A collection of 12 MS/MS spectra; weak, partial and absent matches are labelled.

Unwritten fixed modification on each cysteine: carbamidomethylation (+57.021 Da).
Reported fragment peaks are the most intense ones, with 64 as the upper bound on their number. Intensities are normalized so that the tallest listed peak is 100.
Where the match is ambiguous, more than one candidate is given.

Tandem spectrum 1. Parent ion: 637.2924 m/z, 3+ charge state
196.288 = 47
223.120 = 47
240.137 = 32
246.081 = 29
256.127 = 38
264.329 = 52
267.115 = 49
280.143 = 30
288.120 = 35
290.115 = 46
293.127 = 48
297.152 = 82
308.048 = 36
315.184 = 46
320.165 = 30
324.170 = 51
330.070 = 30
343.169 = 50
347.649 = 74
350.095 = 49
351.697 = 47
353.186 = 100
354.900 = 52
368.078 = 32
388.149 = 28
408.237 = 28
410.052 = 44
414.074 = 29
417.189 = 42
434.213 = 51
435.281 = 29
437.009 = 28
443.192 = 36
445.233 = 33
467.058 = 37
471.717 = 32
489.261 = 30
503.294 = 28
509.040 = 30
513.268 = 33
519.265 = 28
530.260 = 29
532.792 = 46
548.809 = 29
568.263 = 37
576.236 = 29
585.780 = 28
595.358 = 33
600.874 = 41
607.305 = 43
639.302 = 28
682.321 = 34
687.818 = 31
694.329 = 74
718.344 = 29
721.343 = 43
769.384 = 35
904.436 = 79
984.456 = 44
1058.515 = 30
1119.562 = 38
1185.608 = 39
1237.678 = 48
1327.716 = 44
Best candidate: EESEAKERQASEHDHK [0.60]
Identified fragments: 718.344 y12++, 687.818 b12++, 471.717 b8-NH3++

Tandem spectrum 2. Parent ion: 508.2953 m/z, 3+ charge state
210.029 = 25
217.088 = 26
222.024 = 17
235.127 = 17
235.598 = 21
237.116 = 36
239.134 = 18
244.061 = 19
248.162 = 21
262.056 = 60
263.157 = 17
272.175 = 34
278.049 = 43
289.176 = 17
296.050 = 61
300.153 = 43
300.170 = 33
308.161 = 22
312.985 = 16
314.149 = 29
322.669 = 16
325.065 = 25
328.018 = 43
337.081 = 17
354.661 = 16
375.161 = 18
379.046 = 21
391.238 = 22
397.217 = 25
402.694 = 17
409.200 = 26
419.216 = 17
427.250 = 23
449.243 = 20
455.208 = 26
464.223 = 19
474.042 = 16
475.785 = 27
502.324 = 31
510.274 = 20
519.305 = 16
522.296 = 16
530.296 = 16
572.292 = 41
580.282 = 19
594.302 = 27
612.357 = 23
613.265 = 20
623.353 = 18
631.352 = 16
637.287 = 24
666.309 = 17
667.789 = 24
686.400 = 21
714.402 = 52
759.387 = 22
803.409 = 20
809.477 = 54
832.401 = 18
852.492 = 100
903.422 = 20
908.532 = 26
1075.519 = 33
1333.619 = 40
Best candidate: IWVSGKPADIAIPR [0.90]
Identified fragments: 852.492 y8, 519.305 y10++, 612.357 y12++, 300.170 b2

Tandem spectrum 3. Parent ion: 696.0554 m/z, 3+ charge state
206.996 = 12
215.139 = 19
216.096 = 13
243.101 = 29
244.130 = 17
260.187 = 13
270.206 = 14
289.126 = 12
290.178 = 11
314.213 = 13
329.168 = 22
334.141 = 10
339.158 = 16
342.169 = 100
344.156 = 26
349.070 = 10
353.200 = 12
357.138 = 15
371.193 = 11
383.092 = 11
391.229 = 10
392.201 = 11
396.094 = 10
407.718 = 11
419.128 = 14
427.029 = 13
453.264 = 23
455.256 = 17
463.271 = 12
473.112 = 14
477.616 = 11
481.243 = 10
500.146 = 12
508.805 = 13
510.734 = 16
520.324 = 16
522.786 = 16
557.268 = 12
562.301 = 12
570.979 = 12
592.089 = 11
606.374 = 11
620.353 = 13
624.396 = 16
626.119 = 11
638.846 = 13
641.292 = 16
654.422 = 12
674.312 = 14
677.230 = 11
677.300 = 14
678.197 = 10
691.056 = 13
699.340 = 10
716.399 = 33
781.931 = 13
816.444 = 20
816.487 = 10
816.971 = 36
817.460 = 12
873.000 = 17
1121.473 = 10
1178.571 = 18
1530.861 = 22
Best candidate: (+42.01)-AEVLTVLEQPNSIKDFLK [0.90]
Identified fragments: 716.399 y12++, 1530.861 y13, 816.444 y14++, 873.000 y15++, 243.101 b2, 342.169 b3, 455.256 b4, 522.786 y9-NH3++, 371.193 LEQ internal

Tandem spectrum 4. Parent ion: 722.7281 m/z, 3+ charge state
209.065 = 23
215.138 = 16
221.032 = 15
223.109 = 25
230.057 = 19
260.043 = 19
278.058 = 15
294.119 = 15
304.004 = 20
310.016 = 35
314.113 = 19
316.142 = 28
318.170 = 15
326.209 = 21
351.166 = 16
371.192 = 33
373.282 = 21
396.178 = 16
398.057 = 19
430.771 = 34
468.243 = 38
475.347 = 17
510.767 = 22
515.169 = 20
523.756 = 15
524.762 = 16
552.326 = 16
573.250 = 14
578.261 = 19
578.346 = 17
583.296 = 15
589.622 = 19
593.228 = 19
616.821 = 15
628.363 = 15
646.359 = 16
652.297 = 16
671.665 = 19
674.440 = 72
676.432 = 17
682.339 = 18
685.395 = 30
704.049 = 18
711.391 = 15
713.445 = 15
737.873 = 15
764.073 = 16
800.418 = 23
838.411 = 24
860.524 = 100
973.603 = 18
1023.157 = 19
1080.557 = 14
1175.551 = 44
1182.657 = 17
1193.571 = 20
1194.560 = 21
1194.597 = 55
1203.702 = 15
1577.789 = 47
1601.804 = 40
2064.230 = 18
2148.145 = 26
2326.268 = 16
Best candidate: SGLKELGDYTEIWSITLIK [0.90]
Identified fragments: 373.282 y3, 674.440 y6, 860.524 y7, 430.771 y7++, 973.603 y8, 1203.702 y10, 628.363 b6, 685.395 b7, 800.418 b8, 1193.571 b11, 523.756 b10-H2O++, 1175.551 b11-H2O, 737.873 b13-H2O++, 838.411 b15-NH3++

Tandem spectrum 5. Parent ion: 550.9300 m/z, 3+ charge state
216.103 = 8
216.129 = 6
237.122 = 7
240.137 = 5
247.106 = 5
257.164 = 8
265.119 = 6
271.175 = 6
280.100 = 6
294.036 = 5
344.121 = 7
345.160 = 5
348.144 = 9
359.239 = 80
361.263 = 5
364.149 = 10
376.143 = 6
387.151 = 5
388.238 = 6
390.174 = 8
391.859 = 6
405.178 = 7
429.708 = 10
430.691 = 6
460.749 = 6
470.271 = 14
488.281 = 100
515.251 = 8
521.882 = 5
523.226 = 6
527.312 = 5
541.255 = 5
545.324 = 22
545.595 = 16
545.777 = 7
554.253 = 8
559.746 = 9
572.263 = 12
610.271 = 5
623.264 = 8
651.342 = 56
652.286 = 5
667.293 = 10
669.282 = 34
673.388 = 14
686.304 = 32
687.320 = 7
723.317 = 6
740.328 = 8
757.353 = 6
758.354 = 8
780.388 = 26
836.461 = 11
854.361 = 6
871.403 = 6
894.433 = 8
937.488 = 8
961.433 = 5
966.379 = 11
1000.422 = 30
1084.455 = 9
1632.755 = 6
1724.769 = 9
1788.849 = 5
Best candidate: KQEEGNANEYEALR [0.99]
Identified fragments: 359.239 y3, 488.281 y4, 651.342 y5, 780.388 y6, 894.433 y7, 257.164 b2, 515.251 b4, 572.263 b5, 686.304 b6, 757.353 b7, 871.403 b8, 1000.422 b9, 271.175 y2-NH3, 470.271 y4-H2O, 240.137 b2-NH3, 554.253 b5-H2O, 669.282 b6-NH3, 740.328 b7-NH3, 854.361 b8-NH3, 364.149 YEA internal, 387.151 QEE internal

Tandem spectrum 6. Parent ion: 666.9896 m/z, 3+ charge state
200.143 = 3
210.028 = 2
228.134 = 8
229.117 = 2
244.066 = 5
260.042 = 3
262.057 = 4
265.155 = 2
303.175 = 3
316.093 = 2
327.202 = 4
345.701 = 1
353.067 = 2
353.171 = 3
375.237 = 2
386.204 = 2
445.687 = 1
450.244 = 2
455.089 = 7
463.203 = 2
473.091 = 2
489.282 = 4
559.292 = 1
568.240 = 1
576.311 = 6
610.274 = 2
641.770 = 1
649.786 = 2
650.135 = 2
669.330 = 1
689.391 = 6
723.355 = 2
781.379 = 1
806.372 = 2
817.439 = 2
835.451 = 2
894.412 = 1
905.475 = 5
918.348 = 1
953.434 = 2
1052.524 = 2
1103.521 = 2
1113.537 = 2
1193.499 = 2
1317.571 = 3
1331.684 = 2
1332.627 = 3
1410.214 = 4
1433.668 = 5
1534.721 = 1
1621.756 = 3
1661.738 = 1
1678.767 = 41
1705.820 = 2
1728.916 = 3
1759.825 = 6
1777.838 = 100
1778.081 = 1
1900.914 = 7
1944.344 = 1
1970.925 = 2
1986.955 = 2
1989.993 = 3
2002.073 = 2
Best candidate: EAIEKGEINYELFCGAR [0.90]
Identified fragments: 303.175 y3, 463.203 y4, 610.274 y5, 723.355 y6, 1678.767 b14-H2O

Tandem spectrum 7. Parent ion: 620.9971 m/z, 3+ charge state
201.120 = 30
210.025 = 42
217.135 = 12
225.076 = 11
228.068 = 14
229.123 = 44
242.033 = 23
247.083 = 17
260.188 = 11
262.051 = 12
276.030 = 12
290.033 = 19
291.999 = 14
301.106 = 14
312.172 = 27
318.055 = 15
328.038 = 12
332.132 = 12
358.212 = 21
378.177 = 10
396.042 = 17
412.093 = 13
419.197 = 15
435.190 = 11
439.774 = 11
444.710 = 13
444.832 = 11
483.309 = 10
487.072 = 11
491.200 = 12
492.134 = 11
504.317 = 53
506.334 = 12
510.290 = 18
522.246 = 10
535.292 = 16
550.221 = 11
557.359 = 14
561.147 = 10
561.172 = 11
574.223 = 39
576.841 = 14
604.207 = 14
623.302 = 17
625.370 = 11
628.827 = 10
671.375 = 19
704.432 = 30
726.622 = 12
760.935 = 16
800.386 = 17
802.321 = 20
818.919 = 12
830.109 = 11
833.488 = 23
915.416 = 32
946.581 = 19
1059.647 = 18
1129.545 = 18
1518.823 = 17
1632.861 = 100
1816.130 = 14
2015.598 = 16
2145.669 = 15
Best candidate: DIDSSHFLLEVTPLFK [0.90]
Identified fragments: 504.317 y4, 704.432 y6, 833.488 y7, 1059.647 y9, 1632.861 y14, 229.123 b2, 802.321 b7, 915.416 b8, 201.120 a2, 358.212 PLF internal

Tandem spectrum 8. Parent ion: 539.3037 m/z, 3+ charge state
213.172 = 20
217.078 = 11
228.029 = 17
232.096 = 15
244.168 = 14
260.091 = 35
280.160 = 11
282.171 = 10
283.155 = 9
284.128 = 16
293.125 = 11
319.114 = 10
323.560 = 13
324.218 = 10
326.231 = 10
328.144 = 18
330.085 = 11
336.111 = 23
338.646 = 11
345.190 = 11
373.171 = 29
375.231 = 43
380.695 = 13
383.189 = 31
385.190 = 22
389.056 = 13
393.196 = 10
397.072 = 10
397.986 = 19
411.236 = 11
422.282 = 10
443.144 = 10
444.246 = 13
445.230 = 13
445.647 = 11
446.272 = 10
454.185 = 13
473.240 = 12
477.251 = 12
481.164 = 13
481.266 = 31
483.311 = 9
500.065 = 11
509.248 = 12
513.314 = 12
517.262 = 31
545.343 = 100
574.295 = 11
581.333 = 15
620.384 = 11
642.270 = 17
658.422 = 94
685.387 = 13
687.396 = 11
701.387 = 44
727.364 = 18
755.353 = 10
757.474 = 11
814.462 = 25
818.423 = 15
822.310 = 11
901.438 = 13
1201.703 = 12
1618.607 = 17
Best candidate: EVSYIPLLAIDASPK [0.90]
Identified fragments: 244.168 y2, 517.262 y5, 701.387 y7, 814.462 y8, 685.387 y13-H2O++, 574.295 b5-H2O

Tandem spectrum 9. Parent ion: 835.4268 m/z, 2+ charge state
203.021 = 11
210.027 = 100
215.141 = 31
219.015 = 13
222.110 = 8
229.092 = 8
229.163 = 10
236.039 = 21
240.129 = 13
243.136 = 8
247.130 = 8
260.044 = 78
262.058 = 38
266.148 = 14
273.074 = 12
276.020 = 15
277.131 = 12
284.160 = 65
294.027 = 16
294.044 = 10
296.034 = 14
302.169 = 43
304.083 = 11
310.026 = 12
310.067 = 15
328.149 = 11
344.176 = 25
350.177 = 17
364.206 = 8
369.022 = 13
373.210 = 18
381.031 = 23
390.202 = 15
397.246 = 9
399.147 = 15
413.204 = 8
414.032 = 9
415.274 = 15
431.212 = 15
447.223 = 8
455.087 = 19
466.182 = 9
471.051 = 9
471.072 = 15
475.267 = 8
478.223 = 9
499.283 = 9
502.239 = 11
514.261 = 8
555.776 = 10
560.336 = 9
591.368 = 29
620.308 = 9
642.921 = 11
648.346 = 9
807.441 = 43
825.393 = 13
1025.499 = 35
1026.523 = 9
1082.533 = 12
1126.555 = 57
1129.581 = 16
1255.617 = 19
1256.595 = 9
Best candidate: LSTLETSMSEFGVIR [0.90]
Identified fragments: 591.368 y5, 807.441 y7, 1025.499 y9, 1126.555 y10, 1255.617 y11, 302.169 b3, 284.160 b3-H2O, 397.246 b4-H2O, 431.212 STLE internal

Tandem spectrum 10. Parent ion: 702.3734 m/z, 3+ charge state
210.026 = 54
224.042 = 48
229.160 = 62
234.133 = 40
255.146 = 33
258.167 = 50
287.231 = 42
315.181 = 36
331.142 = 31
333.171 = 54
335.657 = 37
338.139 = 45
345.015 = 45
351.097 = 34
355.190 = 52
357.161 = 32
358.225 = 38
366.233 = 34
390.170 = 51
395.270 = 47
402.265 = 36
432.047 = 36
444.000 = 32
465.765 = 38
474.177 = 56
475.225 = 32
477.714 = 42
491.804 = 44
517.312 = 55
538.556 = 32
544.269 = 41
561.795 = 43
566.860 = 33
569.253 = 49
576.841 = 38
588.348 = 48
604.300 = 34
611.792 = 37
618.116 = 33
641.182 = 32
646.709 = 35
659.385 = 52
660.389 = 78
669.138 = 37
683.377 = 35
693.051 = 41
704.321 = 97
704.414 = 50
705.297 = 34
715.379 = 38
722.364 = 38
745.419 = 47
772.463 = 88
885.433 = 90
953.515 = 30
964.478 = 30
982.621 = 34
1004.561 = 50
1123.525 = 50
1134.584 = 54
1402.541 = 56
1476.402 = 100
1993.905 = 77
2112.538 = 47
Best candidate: GFANITDEQFPLLAAAITGR [0.90]
Identified fragments: 517.312 y5, 588.348 y6, 659.385 y7, 772.463 y8, 982.621 y10, 491.804 y10++, 390.170 b4, 604.300 b6, 1123.525 b10, 315.181 y3-H2O

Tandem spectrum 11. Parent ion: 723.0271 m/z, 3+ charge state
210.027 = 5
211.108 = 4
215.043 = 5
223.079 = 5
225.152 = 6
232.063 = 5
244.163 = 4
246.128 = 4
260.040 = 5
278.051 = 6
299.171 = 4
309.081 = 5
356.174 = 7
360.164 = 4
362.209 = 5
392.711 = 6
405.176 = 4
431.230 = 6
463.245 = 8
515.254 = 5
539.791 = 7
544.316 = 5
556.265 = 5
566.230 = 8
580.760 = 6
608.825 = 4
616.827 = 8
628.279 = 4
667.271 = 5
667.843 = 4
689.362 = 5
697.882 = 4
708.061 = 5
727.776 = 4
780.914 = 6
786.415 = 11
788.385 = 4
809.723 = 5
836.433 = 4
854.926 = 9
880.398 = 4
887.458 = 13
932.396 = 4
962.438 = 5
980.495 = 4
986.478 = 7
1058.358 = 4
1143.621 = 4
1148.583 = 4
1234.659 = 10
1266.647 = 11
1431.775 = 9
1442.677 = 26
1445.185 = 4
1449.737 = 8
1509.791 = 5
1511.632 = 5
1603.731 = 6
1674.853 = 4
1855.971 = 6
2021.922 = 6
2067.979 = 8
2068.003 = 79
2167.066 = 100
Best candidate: VPDFEAEISTNKDQAALYR [0.90]
Identified fragments: 836.433 y7, 539.791 y9++, 1266.647 y11, 854.926 y15++, 2068.003 y18, 2167.066 p

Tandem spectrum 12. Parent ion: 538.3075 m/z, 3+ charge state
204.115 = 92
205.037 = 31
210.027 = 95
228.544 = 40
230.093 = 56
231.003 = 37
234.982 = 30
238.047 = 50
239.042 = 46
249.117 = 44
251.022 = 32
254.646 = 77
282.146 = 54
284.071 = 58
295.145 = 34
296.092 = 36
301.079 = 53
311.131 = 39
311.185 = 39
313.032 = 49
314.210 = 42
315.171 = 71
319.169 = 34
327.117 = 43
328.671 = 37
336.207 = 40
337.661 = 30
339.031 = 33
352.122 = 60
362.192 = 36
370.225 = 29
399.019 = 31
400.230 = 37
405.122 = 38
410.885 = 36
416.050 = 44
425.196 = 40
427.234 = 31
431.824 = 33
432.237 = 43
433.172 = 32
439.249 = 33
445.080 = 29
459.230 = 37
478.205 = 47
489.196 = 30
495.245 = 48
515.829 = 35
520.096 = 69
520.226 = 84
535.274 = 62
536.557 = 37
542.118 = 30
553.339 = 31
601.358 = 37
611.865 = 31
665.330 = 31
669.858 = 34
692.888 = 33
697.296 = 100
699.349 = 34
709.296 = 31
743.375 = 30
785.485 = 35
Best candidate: NLSVMELSILLPQR [0.60]
Identified fragments: 400.230 y3, 315.171 b3

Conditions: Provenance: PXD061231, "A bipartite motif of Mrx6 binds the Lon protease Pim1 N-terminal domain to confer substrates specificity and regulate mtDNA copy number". The material is from Saccharomyces cerevisiae. Digest: trypsin. MS used: impact II. Fragment peaks have been charge-reduced to 1+ wherever their charge could be determined.